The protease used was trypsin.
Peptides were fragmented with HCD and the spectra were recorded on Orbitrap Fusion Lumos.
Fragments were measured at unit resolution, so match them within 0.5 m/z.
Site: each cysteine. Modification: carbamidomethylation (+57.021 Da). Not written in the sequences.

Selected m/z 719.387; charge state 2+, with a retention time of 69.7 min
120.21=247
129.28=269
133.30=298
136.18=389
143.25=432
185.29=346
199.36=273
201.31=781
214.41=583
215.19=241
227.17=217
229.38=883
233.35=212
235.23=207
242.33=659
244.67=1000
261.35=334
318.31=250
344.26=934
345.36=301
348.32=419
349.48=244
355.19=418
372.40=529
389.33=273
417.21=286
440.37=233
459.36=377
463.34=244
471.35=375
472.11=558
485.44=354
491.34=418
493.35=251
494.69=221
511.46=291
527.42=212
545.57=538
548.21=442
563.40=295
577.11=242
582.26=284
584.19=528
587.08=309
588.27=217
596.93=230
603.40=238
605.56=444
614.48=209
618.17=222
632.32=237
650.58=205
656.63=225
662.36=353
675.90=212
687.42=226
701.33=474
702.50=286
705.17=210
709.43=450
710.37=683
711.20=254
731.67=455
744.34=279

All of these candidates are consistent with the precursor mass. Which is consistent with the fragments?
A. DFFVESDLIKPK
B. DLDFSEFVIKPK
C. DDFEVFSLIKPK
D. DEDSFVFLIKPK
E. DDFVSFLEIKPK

Selected: B, DLDFSEFVIKPK. Number of matched b and y ions: 4 for A, 10 for B, 4 for C, 5 for D and 5 for E.

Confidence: high
Fragment assignments: imm F (120.21), y1-H2O (129.28), a2 (201.31), b2 (229.38), b3 (344.26), y3 (372.40), a4 (463.34), y4 (485.44), b4 (491.34), y9^2 (548.21), y10^2 (605.56), precursor-H2O^2 (710.37), y6 (731.67)